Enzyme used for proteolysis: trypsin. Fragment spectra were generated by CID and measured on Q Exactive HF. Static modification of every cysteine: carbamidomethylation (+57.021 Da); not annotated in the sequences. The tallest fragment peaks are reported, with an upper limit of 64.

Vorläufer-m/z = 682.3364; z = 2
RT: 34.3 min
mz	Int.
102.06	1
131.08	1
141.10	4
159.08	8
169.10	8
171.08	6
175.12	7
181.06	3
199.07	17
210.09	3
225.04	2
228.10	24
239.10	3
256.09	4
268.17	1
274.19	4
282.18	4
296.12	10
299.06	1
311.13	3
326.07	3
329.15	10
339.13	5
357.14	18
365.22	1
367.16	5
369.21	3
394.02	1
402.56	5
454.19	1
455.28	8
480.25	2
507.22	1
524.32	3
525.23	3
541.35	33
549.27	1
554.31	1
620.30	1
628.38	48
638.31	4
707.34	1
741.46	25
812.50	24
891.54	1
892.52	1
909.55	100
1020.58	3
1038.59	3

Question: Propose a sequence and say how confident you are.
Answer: {"TGS[Phospho]EPALSPAVVR": "99%"}

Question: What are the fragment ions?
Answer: 175.12 y1, 274.19 y2, 541.35 y5, 628.38 y6, 741.46 y7, 812.50 y8, 909.55 y9, 455.28 y9(2+), 1038.59 y10, 159.08 b2, 326.07 b3, 524.32 y5-NH3, 891.54 y9-H2O, 892.52 y9-NH3, 1020.58 y10-H2O, 554.31 y11-H3PO4(2+), 228.10 b3-H3PO4, 357.14 b4-H3PO4, 454.19 b5-H3PO4, 525.23 b6-H3PO4, 638.31 b7-H3PO4, 131.08 a2, 141.10 int(PA-CO), 169.10 int(PA), 268.17 int(PAV), 282.18 int(PAL), 369.21 int(PALS), 102.06 immonium E

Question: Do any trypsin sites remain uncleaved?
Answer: There are none.

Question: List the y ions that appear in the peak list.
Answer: y1, y2, y5, y6, y7, y8, y9 and y10.

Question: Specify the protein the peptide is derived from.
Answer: Breast cancer anti-estrogen resistance protein 3 (BCAR3, O75815), residues 368 to 380.